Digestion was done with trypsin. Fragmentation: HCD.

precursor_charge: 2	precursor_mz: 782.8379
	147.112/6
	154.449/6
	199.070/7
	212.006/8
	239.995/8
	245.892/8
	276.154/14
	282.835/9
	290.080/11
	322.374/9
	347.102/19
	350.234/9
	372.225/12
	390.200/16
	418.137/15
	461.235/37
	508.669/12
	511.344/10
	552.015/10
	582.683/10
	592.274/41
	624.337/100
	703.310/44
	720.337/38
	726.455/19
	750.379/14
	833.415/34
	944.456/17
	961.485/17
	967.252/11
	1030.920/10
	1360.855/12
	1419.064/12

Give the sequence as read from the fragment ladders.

The precursor, m/z 782.8379 with charge state 2+, has neutral mass 1563.661 Da.

Beginning at water plus a proton (19.018), read the y ions from the C-terminus:
y1 147.112: +128.094 = K
y2 276.154: +129.042 = E
y3 390.200: +114.046 = N
y4 461.235: +71.035 = A
y5 592.274: +131.039 = M
y6 720.337: +128.063 = Q
y7 833.415: +113.078 = L/I
y8 961.485: +128.070 = Q
End of the y ladder to MH+: 603.18 = an unresolved gap

Putting the steps together: [gap 603.18]QLQMANEK. This is not a full sequence. Mass does not tell L from I, so L stands for either.

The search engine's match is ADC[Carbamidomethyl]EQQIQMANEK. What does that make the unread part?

603.18 Da is ADC[Carbamidomethyl]EQ, whose residues add up to 603.196.
Total: 1563.666 Da calculated, 1563.661 Da from the precursor.

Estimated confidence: 99%
Peak identities:
147.11 y1
276.15 y2
390.20 y3
461.24 y4
592.27 y5
720.34 y6
833.42 y7
961.49 y8
347.10 b3
703.31 y6-NH3
944.46 y8-NH3
290.08 internal-C[Carbamidomethyl]E
418.14 internal-C[Carbamidomethyl]EQ